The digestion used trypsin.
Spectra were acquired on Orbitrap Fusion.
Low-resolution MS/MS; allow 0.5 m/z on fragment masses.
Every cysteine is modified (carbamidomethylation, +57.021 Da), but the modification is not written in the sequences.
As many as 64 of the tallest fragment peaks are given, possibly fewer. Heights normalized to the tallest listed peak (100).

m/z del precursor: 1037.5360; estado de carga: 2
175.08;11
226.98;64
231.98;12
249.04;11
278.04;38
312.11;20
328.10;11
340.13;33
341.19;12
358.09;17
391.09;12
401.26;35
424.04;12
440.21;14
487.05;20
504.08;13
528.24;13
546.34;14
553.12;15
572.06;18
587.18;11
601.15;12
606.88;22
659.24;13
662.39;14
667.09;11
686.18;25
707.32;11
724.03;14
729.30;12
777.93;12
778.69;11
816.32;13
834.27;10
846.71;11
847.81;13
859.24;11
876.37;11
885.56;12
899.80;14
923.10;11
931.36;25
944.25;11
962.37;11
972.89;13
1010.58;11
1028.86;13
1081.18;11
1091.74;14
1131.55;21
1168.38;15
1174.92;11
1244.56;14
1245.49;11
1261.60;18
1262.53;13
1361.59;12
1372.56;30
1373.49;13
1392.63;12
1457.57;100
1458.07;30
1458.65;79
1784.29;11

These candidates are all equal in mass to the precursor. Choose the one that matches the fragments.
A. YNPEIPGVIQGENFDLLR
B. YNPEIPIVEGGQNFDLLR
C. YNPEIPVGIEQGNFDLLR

C
Matched b and y ions stand at 9 for A, 7 for B and 11 for C.

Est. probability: 99%
Fragment annotation:
- y1 +R, 175.08
- y3 +LL, 401.26
- y7, 834.27
- y8 +Q, 962.37
- y9 +E, 1091.74
- y9^2+, 546.34
- y11 +GI, 1261.60
- y13 +PV, 1457.57
- y13^2+, 729.30
- b2 +YN, 278.04
- b4 +PE, 504.08
- y7-H2O, 816.32
- y11-NH3, 1244.56
- b3-NH3, 358.09
- b4-NH3, 487.05
- a6, 686.18
- y11-NH3 isotope, 1245.49
- y11 isotope, 1262.53